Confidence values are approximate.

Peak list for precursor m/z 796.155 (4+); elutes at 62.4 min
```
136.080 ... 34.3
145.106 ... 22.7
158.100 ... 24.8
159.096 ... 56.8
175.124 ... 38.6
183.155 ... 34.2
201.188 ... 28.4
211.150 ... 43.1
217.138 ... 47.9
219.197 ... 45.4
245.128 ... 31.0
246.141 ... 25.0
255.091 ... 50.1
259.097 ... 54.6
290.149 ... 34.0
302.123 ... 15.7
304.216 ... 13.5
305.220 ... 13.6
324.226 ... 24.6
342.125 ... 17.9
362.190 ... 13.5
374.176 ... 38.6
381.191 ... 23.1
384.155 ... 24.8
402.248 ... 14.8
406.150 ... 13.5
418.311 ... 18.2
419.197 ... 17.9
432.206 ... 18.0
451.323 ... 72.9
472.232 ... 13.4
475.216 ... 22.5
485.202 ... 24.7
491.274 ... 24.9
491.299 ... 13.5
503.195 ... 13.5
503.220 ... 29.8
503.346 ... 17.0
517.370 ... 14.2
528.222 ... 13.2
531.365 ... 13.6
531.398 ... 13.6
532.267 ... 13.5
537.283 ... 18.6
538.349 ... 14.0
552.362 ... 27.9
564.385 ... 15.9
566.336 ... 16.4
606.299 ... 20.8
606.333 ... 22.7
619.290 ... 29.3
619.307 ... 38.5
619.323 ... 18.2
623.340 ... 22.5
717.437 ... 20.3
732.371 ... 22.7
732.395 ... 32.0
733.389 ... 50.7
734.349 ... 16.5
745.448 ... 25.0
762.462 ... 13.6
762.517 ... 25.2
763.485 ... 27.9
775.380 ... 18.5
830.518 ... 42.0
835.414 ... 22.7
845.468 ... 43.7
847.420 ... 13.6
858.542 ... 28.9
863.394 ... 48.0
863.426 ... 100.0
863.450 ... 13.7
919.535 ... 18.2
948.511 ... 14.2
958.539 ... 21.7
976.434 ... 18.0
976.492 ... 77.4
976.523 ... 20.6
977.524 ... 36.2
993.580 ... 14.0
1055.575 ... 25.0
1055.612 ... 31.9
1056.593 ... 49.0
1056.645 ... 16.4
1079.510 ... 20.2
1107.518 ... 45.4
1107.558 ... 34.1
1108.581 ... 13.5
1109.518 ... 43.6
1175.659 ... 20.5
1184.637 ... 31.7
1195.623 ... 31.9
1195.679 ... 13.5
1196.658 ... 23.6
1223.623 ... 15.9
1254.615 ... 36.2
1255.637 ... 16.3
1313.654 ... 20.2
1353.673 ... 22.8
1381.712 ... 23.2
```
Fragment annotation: 290.15 [y2 +DR] | 532.27 [y4 +IE] | 619.31 [y5 +S] | 732.40 [y6 +L] | 845.47 [y7 +L] | 958.54 [y8 +L] | 1055.61 [y9 +P] | 1184.64 [y10 +E] | 491.30 [b1 +[iTRAQ8plex]-W] | 863.43 [b4 +DQE] | 976.49 [b5 +L] | 1107.56 [b6 +M] | 1254.62 [b7 +F] | 1353.67 [b8 +V] | 835.41 [y14-NH3^2] | 948.51 [a5] | 324.23 [internal PLL] | 374.18 [internal ELM]
Suggested sequence: [iTRAQ8plex]-WDQELMFVAAEPFEEPLLLSIEDR (almost certain)
Matched intensity: 23%; Backbone bonds with an ion: 14 of 23; Neutral mass: 3180.591 Da; Stretches of unproven order: D2-E4, A9-E14, I21-E22, D23-R24

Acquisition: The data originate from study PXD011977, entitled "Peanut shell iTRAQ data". Taxon: Arachis hypogaea. For digestion, trypsin was used. The instrument used was TripleTOF 5600.